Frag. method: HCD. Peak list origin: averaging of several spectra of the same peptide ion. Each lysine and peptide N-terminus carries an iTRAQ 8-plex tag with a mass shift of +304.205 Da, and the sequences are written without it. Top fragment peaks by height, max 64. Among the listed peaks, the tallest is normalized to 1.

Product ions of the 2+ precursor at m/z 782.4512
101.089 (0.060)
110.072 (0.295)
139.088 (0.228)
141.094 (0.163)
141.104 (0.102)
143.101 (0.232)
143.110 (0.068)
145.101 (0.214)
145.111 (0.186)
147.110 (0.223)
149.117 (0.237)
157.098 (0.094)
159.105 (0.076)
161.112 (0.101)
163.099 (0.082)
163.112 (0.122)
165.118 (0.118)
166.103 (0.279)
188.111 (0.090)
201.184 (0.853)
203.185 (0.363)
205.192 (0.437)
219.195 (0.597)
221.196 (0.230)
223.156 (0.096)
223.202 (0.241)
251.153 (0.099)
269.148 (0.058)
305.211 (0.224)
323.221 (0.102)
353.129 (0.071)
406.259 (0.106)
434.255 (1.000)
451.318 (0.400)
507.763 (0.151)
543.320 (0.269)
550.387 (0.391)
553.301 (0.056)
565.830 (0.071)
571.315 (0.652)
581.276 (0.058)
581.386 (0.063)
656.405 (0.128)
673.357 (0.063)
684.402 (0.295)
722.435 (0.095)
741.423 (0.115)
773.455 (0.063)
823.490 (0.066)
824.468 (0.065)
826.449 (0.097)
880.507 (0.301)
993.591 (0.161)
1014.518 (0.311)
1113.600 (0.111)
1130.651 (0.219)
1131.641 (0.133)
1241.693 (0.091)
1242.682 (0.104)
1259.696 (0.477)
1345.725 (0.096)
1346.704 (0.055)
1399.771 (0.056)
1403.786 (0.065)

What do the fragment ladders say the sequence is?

A precursor at m/z 782.4512 with charge 2+ means a neutral mass of 1562.888 Da.

Start at 19.018 (water plus a proton) and follow the y series from the C-terminus:
y1 451.318: +432.300 = K(+304.21)
y2 550.387: +99.069 = V
y4 722.435: +172.048 = possibly D + G (order not shown)
y5 823.490: +101.055 = T
y6 880.507: +57.017 = G
y7 993.591: +113.084 = L/I
y8 1130.651: +137.060 = H
Remainder from the last y ion to MH+: 433.24 = E with the terminal +304.21

b ladder (N-terminus first), start = proton (1.007):
b1 434.255: +433.248 = E with the terminal +304.21
b2 571.315: +137.060 = H
b3 684.402: +113.087 = L/I
b4 741.423: +57.021 = G
b ion 1014.518: +273.095 = possibly S + W (order not shown)
From the final b ion to the whole peptide (MH+ minus water): 531.37 = possibly K(+304.21) + V (order not shown)

So far the sequence reads EHLGT(172.048 Da)VK, with masses in place of the unread parts. L stands for leucine or isoleucine, which have the same mass.

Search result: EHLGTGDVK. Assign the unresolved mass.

Gap 172.048 -> GD (172.048)
The peptide's calculated mass is 1562.888 Da.

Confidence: 99%
Peaks accounted for: Imm-H = 110.07, int(HL-CO) = 223.16, int(HL) = 251.15, cleaved tag = 305.21, a1 = 406.26, b1 = 434.26, y1 = 451.32, b7++ = 507.76, a2 = 543.32, y2 = 550.39, b2-H2O = 553.30, y8++ = 565.83, b2 = 571.32, a3 = 656.41, b3 = 684.40, y4 = 722.44, b4 = 741.42, parent-H2O++ = 773.46, y5 = 823.49, y6 = 880.51, y7 = 993.59, b7 = 1014.52, y8 = 1130.65, y8 13C = 1131.64